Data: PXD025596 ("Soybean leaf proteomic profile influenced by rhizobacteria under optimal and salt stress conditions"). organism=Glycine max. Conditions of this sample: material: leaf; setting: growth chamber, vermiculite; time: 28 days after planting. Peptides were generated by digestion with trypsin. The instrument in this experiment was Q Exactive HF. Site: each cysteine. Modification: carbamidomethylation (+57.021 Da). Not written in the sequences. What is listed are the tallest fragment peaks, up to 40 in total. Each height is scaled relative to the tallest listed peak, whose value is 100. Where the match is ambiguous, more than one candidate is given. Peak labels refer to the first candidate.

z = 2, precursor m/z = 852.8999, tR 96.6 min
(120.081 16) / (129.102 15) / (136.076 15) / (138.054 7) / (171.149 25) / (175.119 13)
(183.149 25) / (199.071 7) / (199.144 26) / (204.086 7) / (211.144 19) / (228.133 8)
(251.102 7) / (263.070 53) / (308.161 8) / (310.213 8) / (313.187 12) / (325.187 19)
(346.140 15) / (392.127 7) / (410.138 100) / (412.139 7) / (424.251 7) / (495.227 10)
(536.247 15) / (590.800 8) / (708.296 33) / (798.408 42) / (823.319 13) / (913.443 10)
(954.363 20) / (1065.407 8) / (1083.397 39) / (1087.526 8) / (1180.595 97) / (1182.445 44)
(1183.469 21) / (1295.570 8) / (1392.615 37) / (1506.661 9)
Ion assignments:
171.149 → a2
175.119 → y1
199.144 → b2
310.213 → PIV internal
313.187 → b3
325.187 → NPI internal
536.247 → y4
708.296 → y6
823.319 → y7
954.363 → y8
1065.407 → y9-H2O
1083.397 → y9
1295.570 → y11
1392.615 → y12
1506.661 → y13
Interpretation: VVNPIVEMDGDEMTR (0.99)
Elemental formula: C70H117N19O26S2 | Precursor mass error: -0.4 ppm | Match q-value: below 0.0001 | Protein match: Isocitrate dehydrogenase [NADP] (LOC100786103, C6T857) | Residues the ladder does not order: I5-V6, G10-D11, E12-T14